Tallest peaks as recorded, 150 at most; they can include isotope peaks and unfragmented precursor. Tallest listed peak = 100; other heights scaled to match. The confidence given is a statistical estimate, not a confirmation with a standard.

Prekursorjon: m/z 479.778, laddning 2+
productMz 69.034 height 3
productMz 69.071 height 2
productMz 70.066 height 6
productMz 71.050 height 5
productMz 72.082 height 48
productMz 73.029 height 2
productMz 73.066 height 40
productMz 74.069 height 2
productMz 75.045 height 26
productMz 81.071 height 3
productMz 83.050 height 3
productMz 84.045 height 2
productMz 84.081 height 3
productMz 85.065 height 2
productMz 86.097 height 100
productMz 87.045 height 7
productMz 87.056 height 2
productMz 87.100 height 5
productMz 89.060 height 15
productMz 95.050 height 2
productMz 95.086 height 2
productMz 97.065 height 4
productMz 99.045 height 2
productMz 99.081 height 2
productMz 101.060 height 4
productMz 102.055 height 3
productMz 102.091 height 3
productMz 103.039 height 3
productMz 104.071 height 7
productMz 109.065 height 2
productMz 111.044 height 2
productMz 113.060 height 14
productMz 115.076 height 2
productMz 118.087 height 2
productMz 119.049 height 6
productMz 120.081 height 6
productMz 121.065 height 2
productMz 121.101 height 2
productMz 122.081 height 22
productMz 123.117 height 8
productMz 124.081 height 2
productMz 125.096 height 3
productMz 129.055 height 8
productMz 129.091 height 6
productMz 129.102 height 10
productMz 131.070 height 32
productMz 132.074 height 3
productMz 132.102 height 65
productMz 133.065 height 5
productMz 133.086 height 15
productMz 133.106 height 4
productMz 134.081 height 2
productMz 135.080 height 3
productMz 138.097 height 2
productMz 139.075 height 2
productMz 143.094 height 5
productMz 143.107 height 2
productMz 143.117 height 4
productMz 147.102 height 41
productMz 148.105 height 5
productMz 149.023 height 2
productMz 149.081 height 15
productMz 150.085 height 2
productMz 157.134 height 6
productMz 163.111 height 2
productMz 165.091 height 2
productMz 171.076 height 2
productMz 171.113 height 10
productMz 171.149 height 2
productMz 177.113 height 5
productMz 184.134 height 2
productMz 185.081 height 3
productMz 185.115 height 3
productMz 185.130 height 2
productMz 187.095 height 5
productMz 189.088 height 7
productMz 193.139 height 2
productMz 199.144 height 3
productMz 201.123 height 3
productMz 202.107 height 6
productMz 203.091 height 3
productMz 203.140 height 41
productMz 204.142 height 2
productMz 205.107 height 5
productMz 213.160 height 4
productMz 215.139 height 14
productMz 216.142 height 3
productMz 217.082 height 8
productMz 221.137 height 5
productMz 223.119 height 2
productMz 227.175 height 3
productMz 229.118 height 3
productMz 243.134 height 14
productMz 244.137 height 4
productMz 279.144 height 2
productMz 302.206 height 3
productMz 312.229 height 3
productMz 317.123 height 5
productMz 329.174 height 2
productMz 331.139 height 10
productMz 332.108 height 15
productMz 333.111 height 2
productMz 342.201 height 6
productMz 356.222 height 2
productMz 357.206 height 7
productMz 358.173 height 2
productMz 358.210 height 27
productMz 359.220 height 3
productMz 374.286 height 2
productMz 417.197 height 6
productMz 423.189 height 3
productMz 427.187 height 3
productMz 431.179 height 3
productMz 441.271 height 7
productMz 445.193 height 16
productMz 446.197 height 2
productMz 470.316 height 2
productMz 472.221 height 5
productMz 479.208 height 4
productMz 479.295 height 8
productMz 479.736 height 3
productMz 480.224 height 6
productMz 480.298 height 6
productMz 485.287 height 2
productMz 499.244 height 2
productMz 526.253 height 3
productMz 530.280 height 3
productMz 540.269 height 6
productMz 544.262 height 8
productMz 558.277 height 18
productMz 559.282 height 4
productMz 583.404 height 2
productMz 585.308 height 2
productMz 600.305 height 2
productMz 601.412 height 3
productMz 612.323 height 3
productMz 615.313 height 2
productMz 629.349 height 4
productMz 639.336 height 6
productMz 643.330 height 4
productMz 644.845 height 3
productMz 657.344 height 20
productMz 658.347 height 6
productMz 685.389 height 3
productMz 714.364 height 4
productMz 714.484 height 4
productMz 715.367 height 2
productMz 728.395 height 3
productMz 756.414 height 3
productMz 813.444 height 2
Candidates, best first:
- SEDIIVVAL (confidence 0.99)
PTMs: none
Monoisotopic mass: 957.5383 Da
Explained intensity: 39%
Backbone bonds with an ion: 7 of 8
Organism: Homo sapiens
Measured neutral mass: 957.541 Da
Order taken from the database: S1-E2
Interpreted peaks:
132.102 y1 +L
203.140 y2 +A
302.206 y3 +V
217.082 b2 +SE
332.108 b3 +D
445.193 b4 +I
558.277 b5 +I
657.344 b6 +V
756.414 b7 +V
185.130 y2-H2O
427.187 b4-H2O
540.269 b5-H2O
639.336 b6-H2O
189.088 a2
417.197 a4
530.280 a5
629.349 a6
312.229 int IVV
342.201 int DII
441.271 int DIIV
72.082 imm V
84.045 imm E-H2O
86.097 imm L/I
102.055 imm E
87.100 imm L/I iso1
133.106 y1 iso1
204.142 y2 iso1
333.111 b3 iso1
446.197 b4 iso1
559.282 b5 iso1
658.347 b6 iso1

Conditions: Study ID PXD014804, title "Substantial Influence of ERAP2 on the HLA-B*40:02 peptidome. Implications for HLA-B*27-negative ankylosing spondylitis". Species: Homo sapiens. Recorded for this sample: strain: HMy2.C1R transfected with HLA-B*40:02; material: B lymphoblastoid cells; extract: HLA class I-bound peptides (W6/32 immunoaffinity, acid elution). The peptides were measured without protease digestion. Run on Q Exactive, fragmented with HCD.